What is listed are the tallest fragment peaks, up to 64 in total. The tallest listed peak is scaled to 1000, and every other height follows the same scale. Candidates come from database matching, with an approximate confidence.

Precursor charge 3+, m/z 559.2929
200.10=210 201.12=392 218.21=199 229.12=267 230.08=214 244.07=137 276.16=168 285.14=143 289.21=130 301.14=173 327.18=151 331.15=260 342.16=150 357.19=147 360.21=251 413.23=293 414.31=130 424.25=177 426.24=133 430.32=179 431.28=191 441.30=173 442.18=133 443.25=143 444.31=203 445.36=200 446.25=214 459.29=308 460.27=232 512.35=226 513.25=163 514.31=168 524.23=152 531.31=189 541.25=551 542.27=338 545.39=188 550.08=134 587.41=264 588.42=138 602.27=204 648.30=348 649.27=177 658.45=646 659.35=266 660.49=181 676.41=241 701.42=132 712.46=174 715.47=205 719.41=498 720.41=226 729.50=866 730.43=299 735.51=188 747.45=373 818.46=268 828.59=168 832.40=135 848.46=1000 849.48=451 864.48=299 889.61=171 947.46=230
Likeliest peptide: KADDFAAEVAAQVAAAK
Match confidence: high
Close rivals: none found
Modifications: none
Chemical formula: C73H118N20O25
Theoretical neutral mass: 1674.8577 Da
Matched intensity: 47%
Bond coverage: 10 of 16
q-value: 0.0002
Observed mass: 1674.857 Da
Peak annotations: b2 or y2-H2O (200.10); y2 (218.21); y3 (289.21); y4 or b7^2 (360.21); b4-NH3 (413.23); b4 (430.32); y5-H2O (441.30); y5 (459.29); b11^2 (545.39); y6 (587.41); b6 (648.30); b6 iso1 (649.27); y7 (658.45); y7 iso1 (659.35); b7-H2O (701.42); b7 (719.41); b7 iso1 (720.41); y8 (729.50); y8 iso1 (730.43); y9 (828.59); b8 (848.46); b8 iso1 (849.48); b9 (947.46)

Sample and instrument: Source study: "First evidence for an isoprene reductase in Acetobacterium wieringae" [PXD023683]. Conditions of this sample: organism: enrichment culture (Acetobacterium wieringae and Comamonas sp.); material: cells; medium: H2/bicarbonate minimal medium; treatment: no isoprene; time: 10 days. The peptides come from proteins digested with trypsin. Spectra were recorded on Orbitrap Fusion Lumos using HCD fragmentation. Fragment m/z values are accurate only to about 0.5.